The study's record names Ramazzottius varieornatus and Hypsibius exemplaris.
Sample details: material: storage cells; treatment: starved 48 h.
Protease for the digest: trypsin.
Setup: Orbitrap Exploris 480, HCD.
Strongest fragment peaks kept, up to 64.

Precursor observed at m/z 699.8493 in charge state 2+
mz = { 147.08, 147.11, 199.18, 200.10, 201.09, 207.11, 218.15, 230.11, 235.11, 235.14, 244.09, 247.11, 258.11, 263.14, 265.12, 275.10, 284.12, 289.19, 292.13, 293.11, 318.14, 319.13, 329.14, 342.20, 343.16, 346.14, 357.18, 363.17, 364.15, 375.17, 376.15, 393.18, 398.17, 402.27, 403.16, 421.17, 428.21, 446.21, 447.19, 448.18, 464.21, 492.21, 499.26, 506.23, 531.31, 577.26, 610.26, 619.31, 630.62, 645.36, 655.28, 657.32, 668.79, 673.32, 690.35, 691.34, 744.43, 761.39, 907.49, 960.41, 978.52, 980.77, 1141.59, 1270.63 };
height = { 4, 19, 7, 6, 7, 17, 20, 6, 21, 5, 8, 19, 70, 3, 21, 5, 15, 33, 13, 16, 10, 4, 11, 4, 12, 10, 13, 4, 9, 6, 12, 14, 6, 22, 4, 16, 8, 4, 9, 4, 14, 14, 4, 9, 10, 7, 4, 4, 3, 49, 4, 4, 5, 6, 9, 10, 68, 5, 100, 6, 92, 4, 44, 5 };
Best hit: GAEYAYVNELAAK (confidence 99%)
Precursor error: +1.0 ppm
Backbone bonds with an ion: 11 of 12
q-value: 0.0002
Explained peaks: 147.11 y1 +K; 218.15 y2 +A; 289.19 y3 +A; 402.27 y4 +L; 531.31 y5 +E; 645.36 y6 +N; 744.43 y7 +V; 907.49 y8 +Y; 978.52 y9 +A; 1141.59 y10 +Y; 1270.63 y11 +E; 258.11 b3 +GAE; 421.17 b4 +Y; 492.21 b5 +A; 655.28 b6 +Y; 403.16 b4-H2O; 230.11 a3; 393.18 a4; 464.21 a5; 201.09 internal-AE; 207.11 internal-YA-CO; 235.11 internal-YA; 244.09 internal-NE; 263.14 internal-YV; 265.12 internal-EY-CO; 275.10 internal-EY-H2O; 293.11 internal-EY; 343.16 internal-VNE; 346.14 internal-AEY-H2O; 357.18 internal-NEL; 364.15 internal-AEY; 398.17 internal-YAY; 428.21 internal-NELA; 506.23 internal-YVNE